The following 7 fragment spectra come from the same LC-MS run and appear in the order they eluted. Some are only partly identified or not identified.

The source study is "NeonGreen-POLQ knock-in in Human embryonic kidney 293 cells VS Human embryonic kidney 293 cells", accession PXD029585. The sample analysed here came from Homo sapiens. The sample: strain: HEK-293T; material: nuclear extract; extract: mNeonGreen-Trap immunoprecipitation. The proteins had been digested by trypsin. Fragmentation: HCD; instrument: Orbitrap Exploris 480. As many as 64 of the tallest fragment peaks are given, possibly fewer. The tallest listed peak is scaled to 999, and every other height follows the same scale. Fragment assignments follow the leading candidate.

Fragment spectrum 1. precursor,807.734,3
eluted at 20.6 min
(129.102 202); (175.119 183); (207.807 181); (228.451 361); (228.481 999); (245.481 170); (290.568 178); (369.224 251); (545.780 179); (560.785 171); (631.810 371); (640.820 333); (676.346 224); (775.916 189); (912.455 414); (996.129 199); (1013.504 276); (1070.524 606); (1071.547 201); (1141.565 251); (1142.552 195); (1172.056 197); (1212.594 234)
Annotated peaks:
m/z 175.119: y1 +R
m/z 369.224: y3 +PP
m/z 912.455: y9
m/z 1013.504: y10 +T
m/z 1070.524: y11 +G
m/z 1141.565: y12 +A
m/z 1212.594: y13 +A
m/z 1142.552: y24 2+
m/z 640.820: b13 2+
m/z 676.346: b14 2+ +A
m/z 560.785: b11-H2O 2+
m/z 631.810: b13-H2O 2+
Suggested sequence: HRGEKEAAGTTAAAGTGGATEQPPR (confidence 90%)
Theoretical neutral mass: 2420.1793 Da
Matched intensity: 53%
Backbone bonds with an ion: 8 of 24
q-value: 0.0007
Protein's organism: Homo sapiens

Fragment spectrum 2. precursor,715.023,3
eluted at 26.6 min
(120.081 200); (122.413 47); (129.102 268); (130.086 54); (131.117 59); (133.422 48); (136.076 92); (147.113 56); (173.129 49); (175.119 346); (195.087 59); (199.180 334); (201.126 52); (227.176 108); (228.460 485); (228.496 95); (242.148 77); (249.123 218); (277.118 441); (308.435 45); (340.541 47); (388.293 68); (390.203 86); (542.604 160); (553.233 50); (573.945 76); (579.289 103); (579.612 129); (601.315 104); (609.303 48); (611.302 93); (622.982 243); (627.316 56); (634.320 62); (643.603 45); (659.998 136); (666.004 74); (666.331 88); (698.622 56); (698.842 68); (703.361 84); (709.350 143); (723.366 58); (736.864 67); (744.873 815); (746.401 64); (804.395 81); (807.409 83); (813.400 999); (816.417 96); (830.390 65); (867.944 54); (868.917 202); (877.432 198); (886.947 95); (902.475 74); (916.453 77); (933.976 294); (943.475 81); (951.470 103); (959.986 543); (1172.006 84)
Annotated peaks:
m/z 175.119: y1 +R
m/z 601.315: y9 2+
m/z 744.873: y12 2+ +GTE
m/z 877.432: y14 2+ +QH
m/z 933.976: y15 2+ +L
m/z 622.982: y15 3+
m/z 666.004: y16 3+ +E
m/z 277.118: b2 +FE
m/z 390.203: b3 +L
m/z 804.395: y13-H2O 2+
m/z 868.917: y14-NH3 2+
m/z 249.123: a2
m/z 709.350: prec-NH3 3+
m/z 195.087: HG internal
m/z 242.148: LQ internal
m/z 120.081: imm(F)
Suggested sequence: FELQHGTEEQQEEVRKR (confidence 90%)
Theoretical neutral mass: 2142.0454 Da
Matched intensity: 39%
Backbone bonds with an ion: 6 of 16
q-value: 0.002
Protein's organism: Homo sapiens

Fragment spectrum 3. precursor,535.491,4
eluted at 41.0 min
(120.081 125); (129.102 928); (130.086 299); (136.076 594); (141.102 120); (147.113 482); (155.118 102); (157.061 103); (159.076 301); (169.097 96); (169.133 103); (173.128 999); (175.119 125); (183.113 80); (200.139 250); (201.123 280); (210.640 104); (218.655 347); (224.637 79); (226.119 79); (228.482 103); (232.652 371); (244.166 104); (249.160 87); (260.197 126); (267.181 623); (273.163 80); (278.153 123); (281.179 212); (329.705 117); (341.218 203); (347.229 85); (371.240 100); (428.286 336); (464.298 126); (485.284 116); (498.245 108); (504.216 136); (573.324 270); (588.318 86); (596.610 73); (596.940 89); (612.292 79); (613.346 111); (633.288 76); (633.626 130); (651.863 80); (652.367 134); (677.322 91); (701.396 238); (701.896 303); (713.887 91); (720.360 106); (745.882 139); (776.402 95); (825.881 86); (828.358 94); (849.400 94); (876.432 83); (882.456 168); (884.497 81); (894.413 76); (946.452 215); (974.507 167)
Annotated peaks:
m/z 147.113: y1 +K
m/z 244.166: y2 +P
m/z 341.218: y3 +P
m/z 129.102: y1-H2O
m/z 130.086: y1-NH3
m/z 159.076: a2
m/z 136.076: imm(Y)
Suggested sequence: DAPVDHLGTEHCYDSSAPPK (confidence 60%)
Probable second peptide in the scan: LPRPPPPEM[Oxidation]PESLK/3 at m/z 535.29, with y2 260.197, y3 347.229, b4 464.298, y5 573.324, y6 720.360, y7 849.400, b8 884.497, y8 946.452

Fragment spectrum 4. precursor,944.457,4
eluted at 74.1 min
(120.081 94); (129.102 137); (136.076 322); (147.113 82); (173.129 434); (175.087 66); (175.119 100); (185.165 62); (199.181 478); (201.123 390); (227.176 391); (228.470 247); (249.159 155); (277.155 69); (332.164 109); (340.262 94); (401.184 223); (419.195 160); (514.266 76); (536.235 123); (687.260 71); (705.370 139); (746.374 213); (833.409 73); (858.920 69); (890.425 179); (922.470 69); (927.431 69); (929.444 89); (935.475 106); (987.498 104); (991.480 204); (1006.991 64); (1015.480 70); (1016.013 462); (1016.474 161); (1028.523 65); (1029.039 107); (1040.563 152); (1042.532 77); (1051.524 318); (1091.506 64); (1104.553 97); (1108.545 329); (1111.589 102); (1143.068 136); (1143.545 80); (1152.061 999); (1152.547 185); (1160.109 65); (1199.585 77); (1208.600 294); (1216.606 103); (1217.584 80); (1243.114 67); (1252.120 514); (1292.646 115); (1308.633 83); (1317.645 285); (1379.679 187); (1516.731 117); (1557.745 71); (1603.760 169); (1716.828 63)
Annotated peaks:
m/z 147.113: y1 +K
m/z 705.370: y6
m/z 929.444: y8 +SH
m/z 1016.474: y9 +S
m/z 1216.606: y11 +TV
m/z 1091.506: y29 3+
m/z 227.176: b2 +LI
m/z 340.262: b3 +L
m/z 991.480: b9
m/z 1104.553: b10 +L
m/z 129.102: y1-H2O
m/z 1199.585: y11-NH3
m/z 199.181: a2
m/z 514.266: IERD internal
m/z 136.076: imm(Y)
Suggested sequence: LILYNDGDSLQYIERDGTESYLTVSSHPNSLM[Oxidation]K (confidence 90%)
Theoretical neutral mass: 3773.8094 Da
Matched intensity: 23%
Backbone bonds with an ion: 10 of 32
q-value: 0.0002
Protein's organism: Homo sapiens

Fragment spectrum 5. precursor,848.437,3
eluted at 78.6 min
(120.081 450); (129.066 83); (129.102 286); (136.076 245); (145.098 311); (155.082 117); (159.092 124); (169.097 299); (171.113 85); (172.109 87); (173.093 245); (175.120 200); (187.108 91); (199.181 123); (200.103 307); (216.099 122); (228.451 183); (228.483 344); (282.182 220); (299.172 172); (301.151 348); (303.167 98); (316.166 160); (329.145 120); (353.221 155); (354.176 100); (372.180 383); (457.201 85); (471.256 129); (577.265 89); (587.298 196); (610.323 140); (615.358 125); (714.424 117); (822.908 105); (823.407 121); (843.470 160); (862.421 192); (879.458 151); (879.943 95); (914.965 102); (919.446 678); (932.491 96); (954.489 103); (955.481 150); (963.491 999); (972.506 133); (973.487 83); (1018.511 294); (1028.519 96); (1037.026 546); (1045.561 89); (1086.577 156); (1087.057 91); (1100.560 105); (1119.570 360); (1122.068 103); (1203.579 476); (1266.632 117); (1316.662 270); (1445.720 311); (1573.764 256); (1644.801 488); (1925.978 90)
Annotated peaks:
m/z 615.358: y6
m/z 714.424: y7 +V
m/z 843.470: y8 +E
m/z 972.506: y9 +E
m/z 1100.560: y10 +Q
m/z 1203.579: y11 +C
m/z 1316.662: y12 +I
m/z 1573.764: y14 +QE
m/z 1644.801: y15 +A
m/z 822.908: y15 2+
m/z 914.965: y17 2+ +AI
m/z 1925.978: y18 +P
m/z 963.491: y18 2+
m/z 1037.026: y19 2+ +F
m/z 1122.068: y21 2+ +AV
m/z 173.093: b2 +TA
m/z 301.151: b3 +Q
m/z 471.256: b5 +AV
m/z 129.102: y1-H2O
m/z 187.108: y2-NH3
m/z 955.481: y9-NH3
m/z 1028.519: y19-NH3 2+
m/z 155.082: b2-H2O
m/z 354.176: b4-H2O
m/z 145.098: a2
m/z 129.066: AG internal
m/z 169.097: PA internal
m/z 171.113: AV internal
m/z 172.109: AQ-CO internal
m/z 200.103: AQ internal
m/z 282.182: PAI internal
m/z 299.172: QAV internal
m/z 316.166: FPA internal
m/z 329.145: AQE internal
m/z 353.221: PAIA internal
m/z 610.323: PAIAQE internal
m/z 120.081: imm(F)
m/z 823.407: y15 2+ iso1
Suggested sequence: TAQAVFPAIAQEICQEEVSRPAGK (confidence 99%)
Theoretical neutral mass: 2542.2850 Da
Matched intensity: 63%
Backbone bonds with an ion: 14 of 23
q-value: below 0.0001
Protein's organism: Homo sapiens

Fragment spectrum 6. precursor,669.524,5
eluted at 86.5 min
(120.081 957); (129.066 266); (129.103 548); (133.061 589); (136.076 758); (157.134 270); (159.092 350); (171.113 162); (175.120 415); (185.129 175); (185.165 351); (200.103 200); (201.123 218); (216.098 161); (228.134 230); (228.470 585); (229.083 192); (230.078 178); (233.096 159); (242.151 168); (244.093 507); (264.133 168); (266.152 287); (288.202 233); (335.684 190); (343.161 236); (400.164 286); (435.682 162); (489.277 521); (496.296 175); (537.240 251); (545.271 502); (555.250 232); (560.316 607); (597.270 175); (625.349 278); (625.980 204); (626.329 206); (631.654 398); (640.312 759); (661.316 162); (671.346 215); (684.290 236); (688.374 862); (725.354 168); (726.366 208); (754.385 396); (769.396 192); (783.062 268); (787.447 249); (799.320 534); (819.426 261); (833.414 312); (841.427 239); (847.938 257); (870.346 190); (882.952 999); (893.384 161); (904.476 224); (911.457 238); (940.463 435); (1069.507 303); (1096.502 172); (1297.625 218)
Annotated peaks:
m/z 175.120: y1 +R
m/z 496.296: y4 +HLA
m/z 625.349: y5 +E
m/z 754.385: y6 +E
m/z 940.463: y7 +W
m/z 1069.507: y8 +E
m/z 1297.625: y10 +EV
m/z 819.426: y13 2+ +KLV
m/z 555.250: b6
m/z 684.290: b7 +E
m/z 799.320: b8 +D
m/z 400.164: b8 2+
m/z 870.346: b9 +A
m/z 435.682: b9 2+
m/z 640.312: y10-H2O 2+
m/z 537.240: b6-H2O
m/z 136.076: imm(Y)
m/z 159.092: imm(W)
Suggested sequence: SGHSSVEDAQATMELYKLVEVEWEEHLAR (confidence 90%)
Theoretical neutral mass: 3342.5827 Da
Matched intensity: 30%
Backbone bonds with an ion: 12 of 28
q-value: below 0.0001
Protein's organism: Homo sapiens

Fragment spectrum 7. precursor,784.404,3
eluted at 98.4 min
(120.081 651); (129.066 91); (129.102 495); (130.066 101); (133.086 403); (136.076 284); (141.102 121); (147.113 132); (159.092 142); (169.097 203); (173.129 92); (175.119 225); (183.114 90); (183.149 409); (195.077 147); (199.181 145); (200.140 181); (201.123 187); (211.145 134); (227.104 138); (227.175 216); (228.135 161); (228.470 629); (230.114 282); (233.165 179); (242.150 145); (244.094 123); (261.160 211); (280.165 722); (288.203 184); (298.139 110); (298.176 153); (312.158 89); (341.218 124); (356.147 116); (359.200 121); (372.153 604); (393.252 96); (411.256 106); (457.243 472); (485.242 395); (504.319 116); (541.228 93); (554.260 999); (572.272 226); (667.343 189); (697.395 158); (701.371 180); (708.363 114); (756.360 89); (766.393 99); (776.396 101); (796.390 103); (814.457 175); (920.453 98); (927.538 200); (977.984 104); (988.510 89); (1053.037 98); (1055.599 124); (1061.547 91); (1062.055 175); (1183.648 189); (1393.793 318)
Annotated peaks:
m/z 175.119: y1 +R
m/z 288.203: y2 +L
m/z 701.371: y5 +EHF
m/z 814.457: y6 +L
m/z 927.538: y7 +L
m/z 1055.599: y8 +Q
m/z 1183.648: y9 +Q
m/z 1393.793: y11 +PI
m/z 697.395: y11 2+
m/z 1061.547: y18 2+
m/z 230.114: b2 +TQ
m/z 1053.037: y18-NH3 2+
m/z 298.139: PAE internal
m/z 541.228: PAENE internal
m/z 120.081: imm(F)
m/z 1062.055: y18 2+ iso1
Suggested sequence: TQPAENESTPIQQLLEHFLR (confidence 90%)
Theoretical neutral mass: 2350.1917 Da
Matched intensity: 24%
Backbone bonds with an ion: 9 of 19
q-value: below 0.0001
Protein's organism: Homo sapiens